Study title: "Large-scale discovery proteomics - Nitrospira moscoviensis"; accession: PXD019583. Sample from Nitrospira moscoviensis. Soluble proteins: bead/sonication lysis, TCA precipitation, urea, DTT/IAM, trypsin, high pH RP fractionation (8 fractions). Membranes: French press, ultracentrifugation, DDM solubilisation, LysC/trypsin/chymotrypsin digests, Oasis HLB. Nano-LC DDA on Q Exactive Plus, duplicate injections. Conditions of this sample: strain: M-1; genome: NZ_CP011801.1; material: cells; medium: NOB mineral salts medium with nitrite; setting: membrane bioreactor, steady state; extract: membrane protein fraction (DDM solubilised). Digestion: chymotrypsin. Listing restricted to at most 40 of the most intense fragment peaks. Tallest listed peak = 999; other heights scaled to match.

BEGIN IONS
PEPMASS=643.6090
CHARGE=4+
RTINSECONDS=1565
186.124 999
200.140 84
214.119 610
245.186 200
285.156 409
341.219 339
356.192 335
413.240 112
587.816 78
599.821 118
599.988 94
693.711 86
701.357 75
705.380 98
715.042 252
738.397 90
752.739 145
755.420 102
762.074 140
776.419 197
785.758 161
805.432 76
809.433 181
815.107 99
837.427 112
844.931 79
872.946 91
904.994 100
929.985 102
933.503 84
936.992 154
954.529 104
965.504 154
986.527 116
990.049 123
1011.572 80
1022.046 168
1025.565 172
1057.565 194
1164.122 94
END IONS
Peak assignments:
  245.186 y2 +IL
  933.503 y8
  214.119 b2 +NV
  285.156 b3 +A
  356.192 b4 +A
  715.042 b20^3+
  752.739 b21^3+ +I
  1164.122 b22^2+ +A
  776.419 b22^3+
  986.527 y9-H2O
  186.124 a2
  200.140 int. KA
  341.219 int. VAAV
  413.240 int. DIAI
Interpretation: NVAAVKAPGFGDRRKAM(ox)LEDIAIL
How sure: 0.90
Could also be: nothing close
Calculated mass: 2570.4003 Da; Intensity explained: 57%; Cleavages seen: 7 of 23; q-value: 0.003; Residues the ladder does not order: N1-V2, V5-A16, M17-D20